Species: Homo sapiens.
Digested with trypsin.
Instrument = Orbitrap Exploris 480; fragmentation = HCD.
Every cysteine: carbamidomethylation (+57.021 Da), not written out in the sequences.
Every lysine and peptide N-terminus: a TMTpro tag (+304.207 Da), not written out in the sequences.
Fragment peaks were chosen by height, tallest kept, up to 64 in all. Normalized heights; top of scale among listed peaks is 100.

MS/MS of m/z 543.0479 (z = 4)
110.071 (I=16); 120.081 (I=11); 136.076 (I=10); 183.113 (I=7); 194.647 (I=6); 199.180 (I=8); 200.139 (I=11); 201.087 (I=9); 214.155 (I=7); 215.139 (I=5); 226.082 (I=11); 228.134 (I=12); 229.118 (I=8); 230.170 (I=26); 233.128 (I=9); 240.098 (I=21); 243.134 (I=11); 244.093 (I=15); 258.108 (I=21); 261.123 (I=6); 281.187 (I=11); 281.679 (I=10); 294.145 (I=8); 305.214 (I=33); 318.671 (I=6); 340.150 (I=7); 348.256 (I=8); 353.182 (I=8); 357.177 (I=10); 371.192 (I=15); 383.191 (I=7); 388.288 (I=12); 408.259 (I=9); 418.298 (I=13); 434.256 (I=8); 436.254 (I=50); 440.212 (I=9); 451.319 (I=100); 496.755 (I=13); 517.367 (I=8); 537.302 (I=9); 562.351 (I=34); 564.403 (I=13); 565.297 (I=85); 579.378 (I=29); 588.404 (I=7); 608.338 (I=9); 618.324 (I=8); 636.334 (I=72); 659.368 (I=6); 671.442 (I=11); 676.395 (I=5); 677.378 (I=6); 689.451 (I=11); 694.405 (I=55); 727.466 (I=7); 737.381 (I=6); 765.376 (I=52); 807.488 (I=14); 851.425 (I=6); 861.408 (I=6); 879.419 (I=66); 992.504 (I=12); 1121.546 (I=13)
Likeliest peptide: MEAENLEQLIDQK
Reliability: secure, 99%
PTMs: only the fixed ones | Molecular formula: C81[13C]14H159N19[15N]4O31S | Error: -0.9 ppm | Cleavages seen: 11 of 12 | Protein's organism: Homo sapiens | Order taken from the database: Q8-L9
Annotated peaks: NL-CO internal (200.139), EA internal (201.087), LE-CO internal (215.139), EN-H2O internal (226.082), NL internal (228.134), ID internal (229.118), EQ-H2O internal (240.098), LE internal (243.134), EN internal (244.093), EQ internal (258.108), y2-NH3^2 (281.679), intact tag (305.214), LEQ-H2O internal (353.182), ENL internal (357.177), LEQ internal (371.192), a1 (408.259), b1 (436.254), y1 (451.319), a2 (537.302), y2-NH3 (562.351), b2 (565.297), y2 (579.378), a3 (608.338), b3-H2O (618.324), b3 (636.334), y3-H2O (676.395), y3-NH3 (677.378), y3 (694.405), a4 (737.381), b4 (765.376), y4 (807.488), a5 (851.425), b5-H2O (861.408), b5 (879.419), b6 (992.504), b7 (1121.546)